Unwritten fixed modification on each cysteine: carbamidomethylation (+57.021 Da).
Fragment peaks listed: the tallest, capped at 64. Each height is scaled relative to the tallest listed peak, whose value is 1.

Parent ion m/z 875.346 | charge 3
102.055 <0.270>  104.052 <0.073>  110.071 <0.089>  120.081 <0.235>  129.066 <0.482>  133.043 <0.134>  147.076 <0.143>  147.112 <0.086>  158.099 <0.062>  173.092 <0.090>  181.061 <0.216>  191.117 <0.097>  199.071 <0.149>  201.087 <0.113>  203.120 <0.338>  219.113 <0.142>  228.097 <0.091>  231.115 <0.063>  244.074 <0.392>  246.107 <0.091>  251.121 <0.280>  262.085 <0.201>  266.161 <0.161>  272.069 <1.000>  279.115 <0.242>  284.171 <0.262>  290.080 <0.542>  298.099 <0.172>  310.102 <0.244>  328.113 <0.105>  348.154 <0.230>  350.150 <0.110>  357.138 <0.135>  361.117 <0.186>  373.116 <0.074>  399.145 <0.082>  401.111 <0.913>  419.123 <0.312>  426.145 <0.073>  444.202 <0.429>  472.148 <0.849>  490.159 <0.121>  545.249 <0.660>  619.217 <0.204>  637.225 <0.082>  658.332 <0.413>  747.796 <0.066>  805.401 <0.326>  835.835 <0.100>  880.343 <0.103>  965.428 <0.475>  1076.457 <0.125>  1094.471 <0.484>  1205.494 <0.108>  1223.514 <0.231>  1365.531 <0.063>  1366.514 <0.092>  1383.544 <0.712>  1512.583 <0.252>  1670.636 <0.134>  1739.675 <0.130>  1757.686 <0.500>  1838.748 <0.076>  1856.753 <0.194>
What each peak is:
- 102.06: a1+
- 104.05: immonium M
- 110.07: immonium H
- 120.08: immonium F
- 133.04: immonium C(cam)
- 147.11: y1+
- 173.09: internal-EA-CO
- 191.12: internal-AF-CO
- 201.09: internal-EA
- 203.12: internal-MV-CO
- 219.11: internal-AF
- 228.10: internal-SGT-H2O
- 231.12: internal-MV
- 246.11: internal-SGT
- 251.12: internal-FM-CO
- 262.09: a2+
- 266.16: y2-H2O+
- 272.07: b2-H2O+
- 279.12: internal-FM
- 284.17: y2+
- 290.08: b2+
- 348.15: internal-EAF
- 350.15: internal-AFM
- 361.12: internal-CEA
- 399.15: internal-TCH
- 401.11: b3-H2O+
- 419.12: b3+
- 444.20: y3+
- 472.15: b4-H2O+
- 490.16: b4+
- 545.25: y4+
- 619.22: b5-H2O+
- 637.23: b5+
- 658.33: y5+
- 747.80: y11-H2O++
- 805.40: y6+
- 835.84: y13++
- 965.43: y7+
- 1076.46: y8-H2O+
- 1094.47: y8+
- 1205.49: y9-H2O+
- 1223.51: y9+
- 1365.53: y10-H2O+
- 1366.51: y10-NH3+
- 1383.54: y10+
- 1512.58: y11+
- 1739.68: y14-H2O+
- 1757.69: y14+
- 1838.75: y15-H2O+
- 1856.75: y15+
Peptide matches:
1) ECEAFMVSGTECEECFLTCHK (prob. 99%)
Chemical formula: C107H162N28O39S5
Monoisotopic mass: 2623.0158 Da
Share of listed intensity explained: 84%
Residues whose order the peaks leave open: E1-C2, G9-T10

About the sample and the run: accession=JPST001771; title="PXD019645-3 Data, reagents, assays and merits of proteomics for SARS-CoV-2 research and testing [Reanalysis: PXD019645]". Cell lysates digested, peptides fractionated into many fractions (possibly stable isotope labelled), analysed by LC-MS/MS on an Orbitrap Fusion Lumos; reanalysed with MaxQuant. Experimental condition: material: cells. Proteolysis was carried out with trypsin. The data come from Orbitrap Fusion Lumos.